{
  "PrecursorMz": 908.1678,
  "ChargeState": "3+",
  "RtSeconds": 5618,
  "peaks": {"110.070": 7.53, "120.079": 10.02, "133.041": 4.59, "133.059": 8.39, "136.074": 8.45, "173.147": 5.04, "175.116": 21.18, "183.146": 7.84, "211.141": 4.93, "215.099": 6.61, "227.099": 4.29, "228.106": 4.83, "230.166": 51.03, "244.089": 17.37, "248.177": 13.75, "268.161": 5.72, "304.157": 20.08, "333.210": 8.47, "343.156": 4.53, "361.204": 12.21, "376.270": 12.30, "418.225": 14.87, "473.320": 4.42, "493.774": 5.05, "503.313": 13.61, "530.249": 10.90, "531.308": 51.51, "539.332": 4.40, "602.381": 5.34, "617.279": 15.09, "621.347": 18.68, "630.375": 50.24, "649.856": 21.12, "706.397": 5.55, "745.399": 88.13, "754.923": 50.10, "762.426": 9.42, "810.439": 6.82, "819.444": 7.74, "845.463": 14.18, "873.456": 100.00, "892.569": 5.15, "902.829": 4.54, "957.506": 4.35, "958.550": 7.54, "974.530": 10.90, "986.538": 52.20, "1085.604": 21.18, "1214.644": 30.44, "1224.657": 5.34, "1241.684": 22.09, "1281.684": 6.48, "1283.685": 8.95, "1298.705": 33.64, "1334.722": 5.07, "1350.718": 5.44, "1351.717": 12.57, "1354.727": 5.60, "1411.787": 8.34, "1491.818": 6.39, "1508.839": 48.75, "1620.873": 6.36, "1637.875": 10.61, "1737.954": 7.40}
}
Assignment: [TMT6plex]-MGLVDQLVEPLGPGIK[TMT6plex]SPEER (0.99)
Molecular formula: C115[13C]8H206N28[15N]2O36S
Mass error: -11.9 ppm
Explained intensity: 85%
Backbone bonds with an ion: 17 of 20
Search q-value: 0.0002
Protein: Trifunctional enzyme subunit alpha, mitochondrial (Hadha, Q8BMS1)
Observed mass: 2721.482 Da
Residues the ladder does not order: P13-I15, P18-E19
Matched peaks:
175.116 → y1+
183.146 → internal PL-CO
211.141 → internal PL
215.099 → internal VD
227.099 → internal EP
230.166 → intact tag
244.089 → internal DQ
268.161 → internal PLG
304.157 → y2+
333.210 → a1+
343.156 → internal VDQ
361.204 → b1+
418.225 → b2+
503.313 → a3+
530.249 → y4+
531.308 → b3+
602.381 → a4+
617.279 → y5+
621.347 → y9++
630.375 → b4+
649.856 → y10++
706.397 → y11++
745.399 → b5+
754.923 → y12++
810.439 → y13-H2O++
819.444 → y13++
845.463 → a6+
873.456 → b6+
957.506 → y6-NH3+
958.550 → a7+
974.530 → y6+
986.538 → b7+
1085.604 → b8+
1214.644 → b9+
1224.657 → y9-NH3+
1241.684 → y9+
1281.684 → y10-NH3+
1298.705 → y10+
1411.787 → y11+
1491.818 → y12-NH3+
1508.839 → y12+
1637.875 → y13+

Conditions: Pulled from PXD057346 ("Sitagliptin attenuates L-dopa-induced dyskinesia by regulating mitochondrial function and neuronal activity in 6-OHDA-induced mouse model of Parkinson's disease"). Source species: Mus musculus. Recorded for this sample: run type: fraction series; material: striatum; mixed conditions: vehicle + L-dopa and sitagliptin + L-dopa; fraction: fraction 11. Protease for the digest: trypsin. Instrument and fragmentation method: Orbitrap Exploris 240, HCD.